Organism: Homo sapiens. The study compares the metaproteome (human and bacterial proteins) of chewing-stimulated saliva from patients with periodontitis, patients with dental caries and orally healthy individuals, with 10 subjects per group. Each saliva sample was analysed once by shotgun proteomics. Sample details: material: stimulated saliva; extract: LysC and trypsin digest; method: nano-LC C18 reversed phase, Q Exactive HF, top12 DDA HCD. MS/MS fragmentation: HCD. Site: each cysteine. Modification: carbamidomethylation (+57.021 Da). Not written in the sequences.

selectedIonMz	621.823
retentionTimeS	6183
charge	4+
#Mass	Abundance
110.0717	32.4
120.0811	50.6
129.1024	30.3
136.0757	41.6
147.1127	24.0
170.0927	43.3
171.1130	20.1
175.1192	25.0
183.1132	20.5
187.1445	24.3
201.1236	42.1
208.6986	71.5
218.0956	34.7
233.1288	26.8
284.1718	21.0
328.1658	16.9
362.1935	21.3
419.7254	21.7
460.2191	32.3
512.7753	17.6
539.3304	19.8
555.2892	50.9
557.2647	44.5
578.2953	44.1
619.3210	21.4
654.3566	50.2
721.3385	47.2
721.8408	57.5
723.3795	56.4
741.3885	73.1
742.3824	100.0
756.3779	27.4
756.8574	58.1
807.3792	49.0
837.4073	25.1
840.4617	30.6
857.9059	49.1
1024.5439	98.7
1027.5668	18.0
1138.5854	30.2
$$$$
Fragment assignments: y1 +K = 147.1127; y2 +H = 284.1718; y5 +AAL = 539.3304; y8 +SDV = 840.4617; y10 +PS = 1024.5439; y10^2+ = 512.7753; y11 +N = 1138.5854; y14^2+ +PTF = 742.3824; b7 = 555.2892; b8 +V = 654.3566; b9 +S = 741.3885; b10^2+ +P = 419.7254; y1-H2O = 129.1024; b9-H2O = 723.3795; b9-H2O^2+ = 362.1935; b18-NH3^2+ = 857.9059; internal-AV = 171.1130; internal-PTFN = 460.2191; imm. H = 110.0717; imm. F = 120.0811; imm. Y = 136.0757
Match: KGGPGSAVSPYPTFNPSSDVAALHK (90%)
PTMs: none
Monoisotopic mass: 2483.2445 Da
Explained intensity: 56%
Bonds covered: 11 of 24
Source protein: Annexin A1 (ANXA1, P04083)
Protein positions: 29-53
Precursor neutral mass: 2483.263 Da
Order not fixed by the main ion series: K1-A7, P12-F14, P16-S17, S18-V20, A21-L23